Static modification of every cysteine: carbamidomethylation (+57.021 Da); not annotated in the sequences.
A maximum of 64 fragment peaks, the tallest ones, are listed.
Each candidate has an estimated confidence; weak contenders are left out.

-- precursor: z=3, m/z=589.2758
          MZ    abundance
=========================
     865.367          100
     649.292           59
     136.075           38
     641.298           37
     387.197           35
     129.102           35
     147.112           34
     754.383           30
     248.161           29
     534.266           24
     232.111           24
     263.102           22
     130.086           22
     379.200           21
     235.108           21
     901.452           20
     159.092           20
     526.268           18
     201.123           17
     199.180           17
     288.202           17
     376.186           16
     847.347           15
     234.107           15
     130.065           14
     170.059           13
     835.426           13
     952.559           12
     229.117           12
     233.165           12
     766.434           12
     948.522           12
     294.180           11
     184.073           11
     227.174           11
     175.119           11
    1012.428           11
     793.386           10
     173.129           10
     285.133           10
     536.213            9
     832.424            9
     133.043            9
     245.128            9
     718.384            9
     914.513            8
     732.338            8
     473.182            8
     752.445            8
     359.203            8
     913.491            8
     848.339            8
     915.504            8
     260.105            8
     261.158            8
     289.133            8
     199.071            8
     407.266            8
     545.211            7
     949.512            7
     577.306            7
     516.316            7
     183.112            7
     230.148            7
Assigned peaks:
865.367	b7
649.292	b5
641.298	y5
387.197	b3
129.102	y1-H2O
147.112	y1
754.383	y6
248.161	y2
534.266	b4
263.102	internal FD
130.086	y1-NH3
379.200	y3
235.108	internal FD-CO
901.452	y7
526.268	y4
201.123	internal LD-CO
376.186	internal DFL
847.347	b7-H2O
229.117	internal LD
233.165	internal FL-CO
1012.428	b8
732.338	b6-H2O
359.203	a3
848.339	b7-NH3
261.158	internal FL
230.148	y2-H2O
Call: RTEFDTDFLDFMTK
Match confidence: firm, 99%
Mods: none
Bond coverage: 10 of 13
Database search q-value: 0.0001
From protein: Dynein axonemal heavy chain 8 (DNAH8, A0AC11BHY2)
Position in protein: 658-671
Species: Ovis aries
Observed mass: 1764.806 Da
Stretches of unproven order: R1-E3, T6-D7

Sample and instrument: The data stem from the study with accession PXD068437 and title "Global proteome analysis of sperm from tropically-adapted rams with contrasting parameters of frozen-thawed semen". The sample comes from Ovis aries. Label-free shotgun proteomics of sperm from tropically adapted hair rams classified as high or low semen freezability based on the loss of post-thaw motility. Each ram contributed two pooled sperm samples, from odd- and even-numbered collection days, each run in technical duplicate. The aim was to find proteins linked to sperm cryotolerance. Sample details: strain: hair sheep. Cleaved with trypsin. Measurements were performed with Q Exactive Plus as the instrument.